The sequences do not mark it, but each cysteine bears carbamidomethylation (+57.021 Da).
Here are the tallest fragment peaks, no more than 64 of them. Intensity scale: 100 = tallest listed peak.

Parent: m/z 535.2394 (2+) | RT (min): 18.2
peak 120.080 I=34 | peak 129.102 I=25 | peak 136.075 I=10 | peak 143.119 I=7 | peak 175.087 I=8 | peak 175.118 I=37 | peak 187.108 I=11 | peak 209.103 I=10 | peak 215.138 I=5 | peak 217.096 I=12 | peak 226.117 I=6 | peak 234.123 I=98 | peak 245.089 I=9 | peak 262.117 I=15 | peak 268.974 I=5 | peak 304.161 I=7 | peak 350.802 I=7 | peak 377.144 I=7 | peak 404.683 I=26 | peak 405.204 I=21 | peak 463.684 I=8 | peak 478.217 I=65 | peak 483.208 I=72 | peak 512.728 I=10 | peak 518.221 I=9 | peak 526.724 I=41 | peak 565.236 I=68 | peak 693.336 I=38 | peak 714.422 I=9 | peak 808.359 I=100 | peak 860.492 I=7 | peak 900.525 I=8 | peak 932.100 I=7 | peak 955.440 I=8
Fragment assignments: y1+ +R at 175.118, y2+ +E at 304.161, y3+ +T at 405.204, y4+ +C at 565.236, y5+ +K at 693.336, y6+ +D at 808.359, y6++ at 404.683, y7+ +F at 955.440, y7++ at 478.217, b2+ +NF at 262.117, b3+ +D at 377.144, b2-NH3+ at 245.089, a2+ at 234.123, parent-NH3++ at 526.724, F immonium at 120.080
ID: NFDKCTER - confident
Modified residues: only the fixed ones | Molecular formula: C43H68N14O16S | Theoretical neutral mass: 1068.4658 Da | Error: -1.5 ppm | Intensity explained: 71% | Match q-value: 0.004 | Termini: one end was not made by the enzyme | Order not fixed by the main ion series: none

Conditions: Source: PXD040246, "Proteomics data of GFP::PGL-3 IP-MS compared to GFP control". Species sampled: Caenorhabditis elegans. Sample conditions: material: embryos; treatment: heat stress (26 °C); extract: GFP-Trap immunoprecipitation. For digestion, trypsin was used. Instrument: Orbitrap Exploris 480; fragmentation: HCD.